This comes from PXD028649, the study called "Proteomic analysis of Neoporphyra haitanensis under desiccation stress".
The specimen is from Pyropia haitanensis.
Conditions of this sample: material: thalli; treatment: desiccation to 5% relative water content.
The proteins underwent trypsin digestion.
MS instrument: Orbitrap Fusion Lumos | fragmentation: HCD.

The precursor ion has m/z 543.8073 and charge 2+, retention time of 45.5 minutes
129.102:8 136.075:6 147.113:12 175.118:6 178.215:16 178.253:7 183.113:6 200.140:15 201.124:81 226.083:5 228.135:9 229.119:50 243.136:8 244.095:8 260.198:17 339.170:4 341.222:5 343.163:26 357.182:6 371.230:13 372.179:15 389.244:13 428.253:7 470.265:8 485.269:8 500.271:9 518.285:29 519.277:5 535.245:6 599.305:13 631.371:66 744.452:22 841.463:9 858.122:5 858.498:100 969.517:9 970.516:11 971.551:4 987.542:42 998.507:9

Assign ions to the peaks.
147.113 -> y1 +K | 260.198 -> y2 +L | 389.244 -> y3 +E | 518.285 -> y4 +E | 631.371 -> y5 +L | 744.452 -> y6 +I | 858.498 -> y7 +N | 987.542 -> y8 +E | 229.119 -> b2 +VE | 343.163 -> b3 +N | 129.102 -> y1-H2O | 371.230 -> y3-H2O | 500.271 -> y4-H2O | 841.463 -> y7-NH3 | 970.516 -> y8-NH3 | 485.269 -> y8-H2O^2+ | 201.124 -> a2 | 200.140 -> internal NI-CO | 226.083 -> internal EN-H2O | 228.135 -> internal NI | 243.136 -> internal LE | 244.095 -> internal EN | 339.170 -> internal ENI-H2O | 341.222 -> internal NIL | 357.182 -> internal ENI | 372.179 -> internal LEE | 470.265 -> internal ENIL

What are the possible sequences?
VENILEELK
Reliability: 0.99